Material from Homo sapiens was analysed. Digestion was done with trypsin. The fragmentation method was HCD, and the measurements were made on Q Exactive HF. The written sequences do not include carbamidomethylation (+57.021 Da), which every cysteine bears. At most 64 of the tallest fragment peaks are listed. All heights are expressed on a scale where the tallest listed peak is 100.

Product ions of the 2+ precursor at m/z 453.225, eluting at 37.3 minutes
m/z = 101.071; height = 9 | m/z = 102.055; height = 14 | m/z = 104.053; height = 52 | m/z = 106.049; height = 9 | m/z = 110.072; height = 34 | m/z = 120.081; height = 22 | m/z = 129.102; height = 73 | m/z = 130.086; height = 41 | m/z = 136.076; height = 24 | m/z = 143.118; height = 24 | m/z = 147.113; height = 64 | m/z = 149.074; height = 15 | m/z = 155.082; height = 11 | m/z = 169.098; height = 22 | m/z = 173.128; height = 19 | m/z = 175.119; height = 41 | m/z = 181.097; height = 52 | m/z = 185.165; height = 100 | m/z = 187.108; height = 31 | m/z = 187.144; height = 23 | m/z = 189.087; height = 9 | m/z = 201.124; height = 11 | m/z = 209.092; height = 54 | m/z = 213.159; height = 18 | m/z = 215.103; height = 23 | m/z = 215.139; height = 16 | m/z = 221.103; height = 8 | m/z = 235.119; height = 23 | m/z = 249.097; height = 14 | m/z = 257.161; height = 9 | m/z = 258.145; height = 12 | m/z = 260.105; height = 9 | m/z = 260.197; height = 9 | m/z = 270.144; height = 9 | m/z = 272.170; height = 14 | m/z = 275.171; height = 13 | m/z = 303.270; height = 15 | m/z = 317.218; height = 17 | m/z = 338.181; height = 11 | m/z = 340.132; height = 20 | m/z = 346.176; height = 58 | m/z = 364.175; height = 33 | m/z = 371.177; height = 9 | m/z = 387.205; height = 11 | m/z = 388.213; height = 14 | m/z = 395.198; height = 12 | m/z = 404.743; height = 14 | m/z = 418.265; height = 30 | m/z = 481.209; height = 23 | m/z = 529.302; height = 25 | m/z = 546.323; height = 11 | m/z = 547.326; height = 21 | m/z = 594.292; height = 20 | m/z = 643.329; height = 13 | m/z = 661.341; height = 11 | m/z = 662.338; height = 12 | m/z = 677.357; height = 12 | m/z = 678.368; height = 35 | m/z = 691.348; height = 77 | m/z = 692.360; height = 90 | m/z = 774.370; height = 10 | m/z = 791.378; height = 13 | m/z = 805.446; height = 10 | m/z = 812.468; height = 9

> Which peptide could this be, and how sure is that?
VDPLCSSK
Conf.: probable

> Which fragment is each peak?
147.113	y1
481.209	y4
594.292	y5
691.348	y6
346.176	y6 2+
215.103	b2
129.102	y1-H2O
130.086	y1-NH3
187.108	a2
371.177	internal-PLC

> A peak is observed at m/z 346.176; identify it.
Assignment for m/z 346.176: y6 2+, i.e. the last 6 residues (PLCSSK), charge 2+.

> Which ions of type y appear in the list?
y1, y4, y5 and y6.